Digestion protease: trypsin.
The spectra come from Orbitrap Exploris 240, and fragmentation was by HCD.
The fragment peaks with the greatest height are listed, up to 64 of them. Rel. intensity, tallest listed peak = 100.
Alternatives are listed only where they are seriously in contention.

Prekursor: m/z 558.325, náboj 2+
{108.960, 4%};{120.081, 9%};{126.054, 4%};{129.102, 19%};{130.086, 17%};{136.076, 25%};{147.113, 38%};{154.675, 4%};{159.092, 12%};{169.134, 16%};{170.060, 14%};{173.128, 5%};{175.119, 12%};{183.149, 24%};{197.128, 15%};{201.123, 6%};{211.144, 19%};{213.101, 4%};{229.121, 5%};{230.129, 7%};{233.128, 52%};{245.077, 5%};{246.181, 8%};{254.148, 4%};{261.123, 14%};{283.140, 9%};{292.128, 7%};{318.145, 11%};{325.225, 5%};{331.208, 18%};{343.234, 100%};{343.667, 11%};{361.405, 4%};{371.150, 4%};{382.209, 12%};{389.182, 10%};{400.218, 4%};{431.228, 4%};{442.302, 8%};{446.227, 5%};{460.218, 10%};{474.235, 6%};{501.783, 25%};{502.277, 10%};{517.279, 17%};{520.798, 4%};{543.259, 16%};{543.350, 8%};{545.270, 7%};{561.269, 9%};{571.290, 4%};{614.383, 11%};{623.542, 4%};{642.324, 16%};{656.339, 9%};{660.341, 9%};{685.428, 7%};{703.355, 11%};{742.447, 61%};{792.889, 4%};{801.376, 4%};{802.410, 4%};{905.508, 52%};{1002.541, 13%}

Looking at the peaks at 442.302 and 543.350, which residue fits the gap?
The separation is 101.048, consistent with threonine (T) at residue mass 101.048.

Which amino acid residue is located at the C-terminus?
Residue: lysine (K).

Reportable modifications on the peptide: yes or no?
No modifications to list.

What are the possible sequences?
{"LPYGAATVPVK": 0.99}

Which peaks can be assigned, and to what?
y1-H2O 129.102, y1-NH3 130.086, Y immonium 136.076, y1 147.113, int. VP-CO 169.134, int. TV-CO 173.128, a2 183.149, int. VP 197.128, int. TV 201.123, b2 211.144, int. PY-CO 233.128, y2 246.181, int. PY 261.123, int. YGA 292.128, int. PYG 318.145, y3-H2O 325.225, y3 343.234, int. PYGA 389.182, b4 431.228, y4 442.302, int. PYGAA 460.218, y10(2+) 501.783, y5 543.350, int. PYGAAT 561.269, y6 614.383, b7-H2O 656.339, y7 685.428, y8 742.447, y9 905.508

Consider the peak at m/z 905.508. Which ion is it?
The peak at m/z 905.508 belongs to y9, i.e. the last 9 residues (YGAATVPVK), charge 1+.